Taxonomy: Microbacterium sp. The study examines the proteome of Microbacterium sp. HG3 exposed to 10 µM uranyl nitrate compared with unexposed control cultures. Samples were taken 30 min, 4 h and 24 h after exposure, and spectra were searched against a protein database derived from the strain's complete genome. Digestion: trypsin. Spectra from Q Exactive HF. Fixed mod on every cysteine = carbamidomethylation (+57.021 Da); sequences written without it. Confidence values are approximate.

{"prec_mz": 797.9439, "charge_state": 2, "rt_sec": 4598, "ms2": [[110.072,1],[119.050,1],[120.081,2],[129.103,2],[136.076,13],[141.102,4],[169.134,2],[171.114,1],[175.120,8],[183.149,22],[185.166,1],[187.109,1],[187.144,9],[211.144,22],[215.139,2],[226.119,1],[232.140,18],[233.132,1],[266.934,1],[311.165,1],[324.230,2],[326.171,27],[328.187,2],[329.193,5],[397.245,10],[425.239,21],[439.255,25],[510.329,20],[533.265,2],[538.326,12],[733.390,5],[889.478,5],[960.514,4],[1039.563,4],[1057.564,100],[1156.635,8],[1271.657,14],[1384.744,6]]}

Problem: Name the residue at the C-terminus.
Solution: Arginine, written R.

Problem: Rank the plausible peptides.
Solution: LPIDVPAGVTVSVDGR - 99%

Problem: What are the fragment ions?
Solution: 175.120 is y1 | 183.149 is a2 | 187.109 is internal VS | 211.144 is b2 | 226.119 is internal PAG | 232.140 is y2 | 324.230 is b3 | 326.171 is internal PID | 328.187 is internal IDV | 425.239 is internal PIDV | 439.255 is b4 | 510.329 is a5 | 533.265 is y5 | 538.326 is b5 | 733.390 is y7 | 889.478 is y9 | 960.514 is y10 | 1039.563 is y11-H2O | 1057.564 is y11 | 1156.635 is y12 | 1271.657 is y13 | 1384.744 is y14

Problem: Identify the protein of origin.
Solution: Large ribosomal subunit protein uL6 (rplF, A0AAD3X3L4, Microbacterium maritypicum), residues 7 to 22.

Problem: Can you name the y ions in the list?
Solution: y1, y2, y5, y7, y9, y10, y11, y12, y13 and y14.